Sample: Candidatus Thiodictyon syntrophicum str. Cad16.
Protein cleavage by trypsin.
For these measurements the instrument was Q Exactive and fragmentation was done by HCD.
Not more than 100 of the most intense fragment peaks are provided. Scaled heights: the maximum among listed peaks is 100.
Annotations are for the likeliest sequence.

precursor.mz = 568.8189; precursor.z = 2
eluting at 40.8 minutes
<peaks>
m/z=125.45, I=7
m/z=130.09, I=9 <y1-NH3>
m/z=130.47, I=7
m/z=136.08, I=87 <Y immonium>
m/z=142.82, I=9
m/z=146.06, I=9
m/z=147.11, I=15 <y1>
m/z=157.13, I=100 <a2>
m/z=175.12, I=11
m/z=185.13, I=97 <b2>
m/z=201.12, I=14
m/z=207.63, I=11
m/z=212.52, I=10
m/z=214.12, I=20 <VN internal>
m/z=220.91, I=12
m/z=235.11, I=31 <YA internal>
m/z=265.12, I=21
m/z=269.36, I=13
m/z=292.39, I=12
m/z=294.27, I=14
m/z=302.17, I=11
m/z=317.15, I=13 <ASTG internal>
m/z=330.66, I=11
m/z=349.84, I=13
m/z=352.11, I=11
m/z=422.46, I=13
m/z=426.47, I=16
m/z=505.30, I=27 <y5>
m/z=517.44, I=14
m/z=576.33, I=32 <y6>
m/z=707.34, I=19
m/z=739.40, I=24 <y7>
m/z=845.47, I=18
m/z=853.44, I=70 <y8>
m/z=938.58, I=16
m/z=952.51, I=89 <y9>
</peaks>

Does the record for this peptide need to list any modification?
None to report.

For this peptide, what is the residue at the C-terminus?
K = lysine.

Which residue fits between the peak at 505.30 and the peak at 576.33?
The spacing of 71.03 matches alanine (A), whose residue mass is 71.04.

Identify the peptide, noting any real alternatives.
AIVNYASTGIK [99%]

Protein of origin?
Penicillin-binding protein 1A (THSYN_12995, A0A2K8UGU8), residues 98 to 108.

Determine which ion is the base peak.
You are looking at a2 at m/z 157.13, which corresponds to the first 2 residues (AI), charge 1+, minus CO.

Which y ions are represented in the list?
y1, y5, y6, y7, y8 and y9.

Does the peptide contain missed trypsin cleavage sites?
No.